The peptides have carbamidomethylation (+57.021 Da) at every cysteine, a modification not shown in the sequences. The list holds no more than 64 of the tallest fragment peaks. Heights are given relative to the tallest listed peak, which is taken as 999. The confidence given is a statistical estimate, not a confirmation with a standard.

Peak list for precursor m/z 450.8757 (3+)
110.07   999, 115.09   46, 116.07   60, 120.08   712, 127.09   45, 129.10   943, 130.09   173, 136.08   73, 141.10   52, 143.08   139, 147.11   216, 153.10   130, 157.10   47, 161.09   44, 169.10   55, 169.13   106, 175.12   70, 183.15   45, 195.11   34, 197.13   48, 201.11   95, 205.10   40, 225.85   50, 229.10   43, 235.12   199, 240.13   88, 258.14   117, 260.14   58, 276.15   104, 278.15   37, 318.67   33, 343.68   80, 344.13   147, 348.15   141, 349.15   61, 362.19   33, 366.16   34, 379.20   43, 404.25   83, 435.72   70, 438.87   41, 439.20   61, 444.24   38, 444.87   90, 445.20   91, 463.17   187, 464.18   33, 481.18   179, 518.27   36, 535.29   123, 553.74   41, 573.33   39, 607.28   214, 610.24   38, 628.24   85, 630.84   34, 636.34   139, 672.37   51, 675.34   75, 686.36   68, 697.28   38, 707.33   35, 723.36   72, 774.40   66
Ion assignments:
- 147.11: y1
- 276.15: y2
- 404.25: y3
- 535.29: y4
- 636.34: y5
- 318.67: y5 2+
- 723.36: y6
- 362.19: y6 2+
- 435.72: y7 2+
- 607.28: y10 2+
- 235.12: b2
- 366.16: b3
- 481.18: b4
- 129.10: y1-H2O
- 130.09: y1-NH3
- 258.14: y2-H2O
- 348.15: b3-H2O
- 463.17: b4-H2O
- 610.24: b5-H2O
- 444.87: p-H2O 3+
- 445.20: p-NH3 3+
- 201.11: int PM-CO
- 229.10: int PM
- 260.14: int MK
- 344.13: int PMD
- 110.07: imm(H)
- 120.08: imm(F)
Best candidate: HPMDFSTMKEK (near certain)
Mods: none | Calculated mass: 1349.6108 Da | Share of listed intensity explained: 71% | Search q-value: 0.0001 | Protein: Bromodomain-containing protein 7 (BRD7, Q9NPI1) | Taxon: Homo sapiens | Neutral mass: 1349.605 Da | Order not shown by the fragments: none

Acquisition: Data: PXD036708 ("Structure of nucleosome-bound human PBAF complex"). The sample was obtained from Homo sapiens. Recorded for this sample: strain: Expi293F; material: purified recombinant PBAF complex bound to acetylated nucleosome; treatment: DSS cross-linking with ADP-BeF3. The enzyme used for digestion was trypsin. Data were collected with HCD fragmentation on Q Exactive.